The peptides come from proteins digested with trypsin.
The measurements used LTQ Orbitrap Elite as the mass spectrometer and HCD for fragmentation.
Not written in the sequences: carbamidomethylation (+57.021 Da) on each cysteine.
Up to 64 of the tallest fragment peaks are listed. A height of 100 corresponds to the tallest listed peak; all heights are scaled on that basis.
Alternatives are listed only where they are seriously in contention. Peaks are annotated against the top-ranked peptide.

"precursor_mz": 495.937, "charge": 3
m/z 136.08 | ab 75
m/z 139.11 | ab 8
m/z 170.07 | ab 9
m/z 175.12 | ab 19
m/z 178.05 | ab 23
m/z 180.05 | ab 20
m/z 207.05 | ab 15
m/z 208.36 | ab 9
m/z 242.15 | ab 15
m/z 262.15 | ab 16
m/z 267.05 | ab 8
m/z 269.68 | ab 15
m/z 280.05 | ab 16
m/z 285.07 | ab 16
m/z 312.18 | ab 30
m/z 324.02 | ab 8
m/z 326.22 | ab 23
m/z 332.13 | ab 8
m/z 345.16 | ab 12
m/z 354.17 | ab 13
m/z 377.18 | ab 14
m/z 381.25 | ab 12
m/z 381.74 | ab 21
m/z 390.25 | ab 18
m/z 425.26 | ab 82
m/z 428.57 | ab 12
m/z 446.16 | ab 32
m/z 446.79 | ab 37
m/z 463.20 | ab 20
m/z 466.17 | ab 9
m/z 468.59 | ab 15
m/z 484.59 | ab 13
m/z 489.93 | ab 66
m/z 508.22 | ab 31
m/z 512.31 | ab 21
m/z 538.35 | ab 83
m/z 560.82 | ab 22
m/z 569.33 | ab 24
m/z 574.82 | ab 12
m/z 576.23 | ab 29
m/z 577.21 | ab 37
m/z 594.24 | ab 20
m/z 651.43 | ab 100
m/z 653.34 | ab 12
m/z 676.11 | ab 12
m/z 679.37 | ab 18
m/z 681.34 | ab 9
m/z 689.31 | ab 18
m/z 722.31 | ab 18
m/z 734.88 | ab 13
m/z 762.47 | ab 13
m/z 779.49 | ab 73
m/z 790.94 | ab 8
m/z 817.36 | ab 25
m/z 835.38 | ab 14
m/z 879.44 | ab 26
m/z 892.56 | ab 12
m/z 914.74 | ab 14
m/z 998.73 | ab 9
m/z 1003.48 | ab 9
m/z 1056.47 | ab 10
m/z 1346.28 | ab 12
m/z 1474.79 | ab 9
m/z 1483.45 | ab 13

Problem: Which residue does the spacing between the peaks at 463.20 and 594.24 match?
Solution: The observed gap, 131.04, agrees with the residue mass of methionine (M), 131.04.

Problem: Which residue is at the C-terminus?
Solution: Arginine, symbol R.

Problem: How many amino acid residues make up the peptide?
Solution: Residue count: 12.

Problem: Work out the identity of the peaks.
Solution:
y1	175.12
y2	312.18
y3	425.26
y4	538.35
y4^2+	269.68
y5	651.43
y5^2+	326.22
y6	779.49
y6^2+	390.25
y7	892.56
y7^2+	446.79
y8^2+	512.31
y9^2+	569.33
y11^2+	679.37
b4	463.20
b5	594.24
b7	835.38
y6-NH3	762.47
y6-NH3^2+	381.74
y9-NH3^2+	560.82
b3-NH3	332.13
b5-H2O	576.23
b5-NH3	577.21
b6-H2O	689.31
b7-H2O	817.36
precursor-H2O^3+	489.93
int. LQ	242.15
Imm-Y	136.08

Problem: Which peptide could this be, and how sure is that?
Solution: QGYNMLQLLIHR, confident

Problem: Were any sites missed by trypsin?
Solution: No missed cleavages.

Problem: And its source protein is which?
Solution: Pre-mRNA-splicing factor spp42 (spp42, O14187), residues 522 to 533.

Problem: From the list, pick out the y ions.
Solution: y1, y2, y3, y4, y5, y6, y7, y8, y9 and y11.